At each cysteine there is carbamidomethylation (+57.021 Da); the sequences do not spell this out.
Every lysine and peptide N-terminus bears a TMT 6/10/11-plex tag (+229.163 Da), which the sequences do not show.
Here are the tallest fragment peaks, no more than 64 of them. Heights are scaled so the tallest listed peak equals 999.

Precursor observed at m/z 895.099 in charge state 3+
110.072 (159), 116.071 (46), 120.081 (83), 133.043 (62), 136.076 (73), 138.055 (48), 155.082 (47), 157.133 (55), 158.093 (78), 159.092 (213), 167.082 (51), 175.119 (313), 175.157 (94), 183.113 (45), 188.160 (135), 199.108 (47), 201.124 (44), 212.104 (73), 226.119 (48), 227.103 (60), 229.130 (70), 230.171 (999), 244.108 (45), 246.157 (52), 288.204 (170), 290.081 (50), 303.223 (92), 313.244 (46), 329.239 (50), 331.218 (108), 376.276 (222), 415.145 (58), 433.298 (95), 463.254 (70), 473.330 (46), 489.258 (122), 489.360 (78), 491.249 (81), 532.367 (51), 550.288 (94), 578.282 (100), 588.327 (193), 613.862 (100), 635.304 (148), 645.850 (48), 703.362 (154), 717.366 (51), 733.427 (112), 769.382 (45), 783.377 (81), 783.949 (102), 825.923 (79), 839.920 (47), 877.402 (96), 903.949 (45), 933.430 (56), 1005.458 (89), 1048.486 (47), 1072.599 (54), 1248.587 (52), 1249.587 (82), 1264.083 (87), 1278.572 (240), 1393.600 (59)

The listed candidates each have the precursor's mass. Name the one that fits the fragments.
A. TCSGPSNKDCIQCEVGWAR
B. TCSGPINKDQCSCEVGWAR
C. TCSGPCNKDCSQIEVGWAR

A; TCSGPSNKDCIQCEVGWAR.

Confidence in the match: firm, 99%
Matched peaks: 230.171 tag ion | 175.119 y1 | 1278.572 y10 | 159.092 Imm-W | 588.327 y5 | 703.362 b9++ | 635.304 b4 | 489.258 y4 | 331.218 b1 | 578.282 b3 | 877.402 y7 | 550.288 a3 | 303.223 a1 | 1005.458 y8 | 783.377 b10++ | 491.249 b2 | 158.093 y1-NH3 | 463.254 a2 | 229.130 y2-NH3 | 133.043 Imm-C(cam) | 1393.600 y11 | 933.430 b7 | 246.157 y2 | 717.366 y6 | 290.081 internal CE | 645.850 b8++ | 155.082 internal GP | 839.920 b11++ | 1048.486 b14++ | 244.108 internal GW | 903.949 b12++